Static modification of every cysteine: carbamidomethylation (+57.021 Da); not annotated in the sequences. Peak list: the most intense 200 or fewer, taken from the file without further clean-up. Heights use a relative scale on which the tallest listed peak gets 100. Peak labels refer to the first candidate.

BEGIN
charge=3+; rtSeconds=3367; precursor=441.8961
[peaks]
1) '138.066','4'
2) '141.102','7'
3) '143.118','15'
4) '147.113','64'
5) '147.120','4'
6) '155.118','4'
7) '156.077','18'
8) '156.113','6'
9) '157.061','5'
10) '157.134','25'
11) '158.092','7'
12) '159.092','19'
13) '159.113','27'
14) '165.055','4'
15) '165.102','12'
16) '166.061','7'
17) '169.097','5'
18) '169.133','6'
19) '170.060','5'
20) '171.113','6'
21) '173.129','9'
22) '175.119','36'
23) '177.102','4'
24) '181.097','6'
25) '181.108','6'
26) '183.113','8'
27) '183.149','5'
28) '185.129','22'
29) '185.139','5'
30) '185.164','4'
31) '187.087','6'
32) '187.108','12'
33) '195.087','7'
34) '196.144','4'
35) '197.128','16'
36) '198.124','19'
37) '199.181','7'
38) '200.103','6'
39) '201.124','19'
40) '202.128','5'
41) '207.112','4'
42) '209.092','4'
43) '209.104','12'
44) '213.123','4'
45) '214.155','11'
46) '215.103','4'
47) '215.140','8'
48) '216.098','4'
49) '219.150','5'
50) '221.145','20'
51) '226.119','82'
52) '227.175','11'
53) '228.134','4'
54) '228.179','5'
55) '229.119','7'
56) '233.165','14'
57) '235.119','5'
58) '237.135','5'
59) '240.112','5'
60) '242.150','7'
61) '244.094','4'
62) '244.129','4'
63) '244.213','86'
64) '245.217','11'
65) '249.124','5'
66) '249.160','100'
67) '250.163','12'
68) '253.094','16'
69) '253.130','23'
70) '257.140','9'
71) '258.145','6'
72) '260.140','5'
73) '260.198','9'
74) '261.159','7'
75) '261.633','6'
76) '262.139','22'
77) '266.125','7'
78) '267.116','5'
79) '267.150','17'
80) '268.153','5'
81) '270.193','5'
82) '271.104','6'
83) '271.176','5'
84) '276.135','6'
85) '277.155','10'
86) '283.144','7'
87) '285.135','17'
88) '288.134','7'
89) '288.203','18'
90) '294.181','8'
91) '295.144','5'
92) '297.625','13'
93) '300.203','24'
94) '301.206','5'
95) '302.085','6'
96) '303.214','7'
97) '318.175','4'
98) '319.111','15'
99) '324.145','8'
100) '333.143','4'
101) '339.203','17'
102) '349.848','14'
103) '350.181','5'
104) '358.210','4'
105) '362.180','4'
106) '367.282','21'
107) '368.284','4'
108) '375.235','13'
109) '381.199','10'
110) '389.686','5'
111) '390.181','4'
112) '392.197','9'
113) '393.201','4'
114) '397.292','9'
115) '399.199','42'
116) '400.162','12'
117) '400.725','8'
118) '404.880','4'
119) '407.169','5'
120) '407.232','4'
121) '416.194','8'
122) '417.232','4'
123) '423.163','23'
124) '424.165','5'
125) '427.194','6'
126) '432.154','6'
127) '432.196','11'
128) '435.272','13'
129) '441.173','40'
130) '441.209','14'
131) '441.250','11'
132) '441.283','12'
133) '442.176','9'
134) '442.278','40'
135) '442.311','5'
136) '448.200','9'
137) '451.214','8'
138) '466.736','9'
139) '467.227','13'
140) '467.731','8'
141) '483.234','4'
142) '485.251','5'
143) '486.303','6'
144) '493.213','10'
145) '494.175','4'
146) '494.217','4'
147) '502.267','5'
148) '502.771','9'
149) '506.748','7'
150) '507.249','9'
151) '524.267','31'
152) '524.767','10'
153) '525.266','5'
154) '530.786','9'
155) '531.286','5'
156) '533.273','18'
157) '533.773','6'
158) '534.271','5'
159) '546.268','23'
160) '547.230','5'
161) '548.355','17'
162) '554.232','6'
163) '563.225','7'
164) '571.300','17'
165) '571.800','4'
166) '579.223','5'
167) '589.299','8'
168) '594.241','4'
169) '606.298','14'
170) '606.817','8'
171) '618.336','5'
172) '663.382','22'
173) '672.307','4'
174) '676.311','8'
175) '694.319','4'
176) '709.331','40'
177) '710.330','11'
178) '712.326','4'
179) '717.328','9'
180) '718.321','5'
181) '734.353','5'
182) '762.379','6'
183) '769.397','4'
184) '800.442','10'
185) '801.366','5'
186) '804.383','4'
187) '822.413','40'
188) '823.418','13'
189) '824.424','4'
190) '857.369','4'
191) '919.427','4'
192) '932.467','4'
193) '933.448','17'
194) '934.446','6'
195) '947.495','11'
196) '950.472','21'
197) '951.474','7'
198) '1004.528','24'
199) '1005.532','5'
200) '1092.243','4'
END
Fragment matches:
147.113: y1 +K
262.139: y2 +D
399.199: y3 +H
200.103: y3^2
546.268: y4 +F
709.331: y5 +Y
822.413: y6 +I
950.472: y7 +Q
524.267: y8^2 +P
349.848: y8^3
277.155: b2 +LY
502.267: b4 +PQ
244.129: y2-H2O
932.467: y7-H2O
933.448: y7-NH3
466.736: y7-H2O^2
467.227: y7-NH3^2
249.160: a2
339.203: PQI internal
400.162: FHD internal
448.200: YFH internal
563.225: YFHD internal
250.163: a2 M+1
350.181: y8^3 M+1
467.731: y7-NH3^2 M+1
524.767: y8^2 M+1
525.266: y8^2 M+2
710.330: y5 M+1
823.418: y6 M+1
824.424: y6 M+2
934.446: y7-NH3 M+1
951.474: y7 M+1
Candidate peptides: {"LYPQIYFHDK": 0.99}
Theoretical neutral mass: 1322.6659 Da | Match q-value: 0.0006

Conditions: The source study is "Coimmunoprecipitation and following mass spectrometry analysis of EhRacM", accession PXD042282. The sample was taken from Entamoeba histolytica HM-1:IMSS. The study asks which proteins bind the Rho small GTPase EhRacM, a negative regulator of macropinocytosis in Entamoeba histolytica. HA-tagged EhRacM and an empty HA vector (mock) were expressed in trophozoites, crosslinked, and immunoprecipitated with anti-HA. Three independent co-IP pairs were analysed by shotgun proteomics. Recorded for this sample: strain: HM-1:IMSS; material: trophozoites; genotype: empty vector (pEhEx-HA mock); treatment: DSP crosslinking; medium: BIS medium; extract: anti-HA co-immunoprecipitation eluate. Proteolytic enzyme: trypsin. The peptides were measured on Orbitrap Fusion Lumos.